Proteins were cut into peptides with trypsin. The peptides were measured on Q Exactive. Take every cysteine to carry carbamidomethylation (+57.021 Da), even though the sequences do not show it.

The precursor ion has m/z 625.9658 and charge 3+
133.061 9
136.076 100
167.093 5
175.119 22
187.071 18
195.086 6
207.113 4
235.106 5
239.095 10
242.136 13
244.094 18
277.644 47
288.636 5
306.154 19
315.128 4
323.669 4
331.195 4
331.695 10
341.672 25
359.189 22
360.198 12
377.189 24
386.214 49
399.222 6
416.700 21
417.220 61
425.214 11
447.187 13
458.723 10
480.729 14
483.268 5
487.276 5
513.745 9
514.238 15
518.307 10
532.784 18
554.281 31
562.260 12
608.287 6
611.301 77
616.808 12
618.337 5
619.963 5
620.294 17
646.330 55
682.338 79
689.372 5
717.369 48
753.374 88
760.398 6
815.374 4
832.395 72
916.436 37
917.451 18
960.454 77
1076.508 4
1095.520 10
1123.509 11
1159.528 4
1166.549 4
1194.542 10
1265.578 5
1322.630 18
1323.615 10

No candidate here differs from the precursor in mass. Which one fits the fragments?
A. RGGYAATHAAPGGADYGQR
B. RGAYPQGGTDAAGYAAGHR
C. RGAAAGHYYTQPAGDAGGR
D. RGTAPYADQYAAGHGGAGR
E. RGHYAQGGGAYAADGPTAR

D
The matched b and y ions number 2 for A, 1 for B, 2 for C, 29 for D and 1 for E.

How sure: very strong
Interpreted peaks: 136.076 is imm. Y; 167.093 is int(GH-CO); 175.119 is y1+; 187.071 is int(AD); 195.086 is int(GH); 207.113 is int(YA-CO); 235.106 is int(YA); 242.136 is b5++; 244.094 is int(DQ); 277.644 is y6++; 306.154 is y7++; 315.128 is int(ADQ); 323.669 is b6++; 341.672 is y8++; 359.189 is b7++; 360.198 is y4+; 377.189 is y9++; 386.214 is b4+; 416.700 is b8++; 417.220 is y5+; 447.187 is int(PYAD); 458.723 is y10++; 480.729 is b9++; 483.268 is b5+; 514.238 is y11-NH3++; 554.281 is y6+; 562.260 is b10++; 611.301 is y7+; 618.337 is a6+; 619.963 is precursor-H2O+++; 620.294 is precursor-NH3+++; 646.330 is b6+; 682.338 is y8+; 689.372 is a7+; 717.369 is b7+; 753.374 is y9+; 815.374 is b8-NH3+; 832.395 is b8+; 916.436 is y10+; 960.454 is b9+; 1095.520 is a10+; 1123.509 is b10+; 1159.528 is y12+; 1194.542 is b11+; 1265.578 is b12+